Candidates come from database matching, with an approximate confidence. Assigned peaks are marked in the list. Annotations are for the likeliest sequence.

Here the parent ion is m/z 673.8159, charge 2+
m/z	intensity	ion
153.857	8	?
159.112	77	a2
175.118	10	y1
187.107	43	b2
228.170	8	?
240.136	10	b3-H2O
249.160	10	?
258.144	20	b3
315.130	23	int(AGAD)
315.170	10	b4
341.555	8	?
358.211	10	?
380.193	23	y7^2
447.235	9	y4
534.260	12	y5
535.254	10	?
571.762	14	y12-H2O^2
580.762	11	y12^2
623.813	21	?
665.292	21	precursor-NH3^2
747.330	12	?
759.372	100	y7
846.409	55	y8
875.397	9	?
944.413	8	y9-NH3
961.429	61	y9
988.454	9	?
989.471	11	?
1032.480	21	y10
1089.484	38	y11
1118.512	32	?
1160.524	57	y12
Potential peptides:
1. SVAGADSPQSSANR - 0.99
Matched intensity: 81%; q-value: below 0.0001; Protein match: Isoleucine--tRNA ligase, mitochondrial (Iars2, A0A8C2MXZ6); Residues whose order the peaks leave open: S1-V2, P8-Q9, S11-N13

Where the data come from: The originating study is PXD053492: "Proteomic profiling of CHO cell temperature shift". Sample origin: Cricetulus griseus. Sample conditions: strain: CHO-K1 (monoclonal antibody producing); material: cells; medium: SFM-II; treatment: temperature shift to 31 °C. Peptides were produced with trypsin as the protease. MS2 spectra: HCD, acquired on Orbitrap Eclipse.